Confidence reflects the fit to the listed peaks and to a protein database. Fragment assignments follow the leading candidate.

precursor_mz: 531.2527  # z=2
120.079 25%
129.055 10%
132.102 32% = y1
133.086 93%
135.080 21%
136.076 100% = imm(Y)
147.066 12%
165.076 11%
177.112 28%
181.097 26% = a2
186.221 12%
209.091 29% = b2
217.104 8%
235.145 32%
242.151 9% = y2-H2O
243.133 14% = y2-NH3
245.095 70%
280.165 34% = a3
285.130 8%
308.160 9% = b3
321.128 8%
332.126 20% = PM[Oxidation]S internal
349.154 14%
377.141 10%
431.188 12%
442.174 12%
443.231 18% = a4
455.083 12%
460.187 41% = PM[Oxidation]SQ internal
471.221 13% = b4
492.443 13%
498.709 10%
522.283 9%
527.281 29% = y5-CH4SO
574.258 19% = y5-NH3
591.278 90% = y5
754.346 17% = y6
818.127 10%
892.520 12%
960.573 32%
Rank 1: [Gln->pyro-Glu]-QPVYPM[Oxidation]SQL
Probability correct: 99%
Formula: C48H72N10O15S
Error: +0.9 ppm
Cleavages seen: 4 of 8
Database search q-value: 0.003
Protein: Tyrosine-protein kinase JAK1 (JAK1, P23458)
Protein positions: 565-573
Observed mass: 1060.491 Da

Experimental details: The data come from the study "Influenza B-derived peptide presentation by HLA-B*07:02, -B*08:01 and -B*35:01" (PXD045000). The sample under study is from Homo sapiens. Sample conditions: strain: C1R.B*07:02; material: B-lymphoblastoid cells; genotype: transfected with HLA-B*07:02; treatment: uninfected; extract: HLA class I peptides immunopurified with W6/32 antibody; fraction: pool 9. No digest: the peptides were measured without adding a protease. Instrument: Q Exactive.